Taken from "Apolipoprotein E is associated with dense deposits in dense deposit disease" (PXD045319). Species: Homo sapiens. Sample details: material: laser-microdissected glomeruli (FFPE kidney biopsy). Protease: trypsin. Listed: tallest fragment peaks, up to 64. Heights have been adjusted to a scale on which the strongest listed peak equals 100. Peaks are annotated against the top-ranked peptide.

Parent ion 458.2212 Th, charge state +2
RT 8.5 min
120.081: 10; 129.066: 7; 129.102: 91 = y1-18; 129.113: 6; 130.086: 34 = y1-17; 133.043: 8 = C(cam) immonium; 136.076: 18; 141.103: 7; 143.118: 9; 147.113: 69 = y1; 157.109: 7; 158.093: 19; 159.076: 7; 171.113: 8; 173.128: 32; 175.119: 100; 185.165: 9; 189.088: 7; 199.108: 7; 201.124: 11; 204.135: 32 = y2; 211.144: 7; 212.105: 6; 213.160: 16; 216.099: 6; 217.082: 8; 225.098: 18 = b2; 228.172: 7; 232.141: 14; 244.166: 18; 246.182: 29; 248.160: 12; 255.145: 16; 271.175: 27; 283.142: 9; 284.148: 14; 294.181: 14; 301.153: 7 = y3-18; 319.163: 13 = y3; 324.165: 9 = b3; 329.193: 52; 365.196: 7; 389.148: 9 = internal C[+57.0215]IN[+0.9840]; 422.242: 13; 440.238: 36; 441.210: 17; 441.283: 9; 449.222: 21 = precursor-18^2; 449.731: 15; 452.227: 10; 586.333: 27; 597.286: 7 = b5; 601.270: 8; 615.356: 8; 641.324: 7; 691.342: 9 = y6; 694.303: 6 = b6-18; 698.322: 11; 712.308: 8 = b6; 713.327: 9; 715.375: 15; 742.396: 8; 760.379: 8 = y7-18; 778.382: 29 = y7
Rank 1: HSVC[+57.0215]IN[+0.9840]GK
Match confidence: confident, 99%
Modified residues: carbamidomethylation on C4 and deamidation on N6
Calculated monoisotopic mass: 914.4280 Da
Mass error: -0.2 ppm
Explained intensity: 34%
Bond coverage: 6 of 7
Protein match: Complement factor H-related protein 5 (CFHR5, Q9BXR6)
Location: 367-374
Organism: Homo sapiens
Stretches of unproven order: C4-I5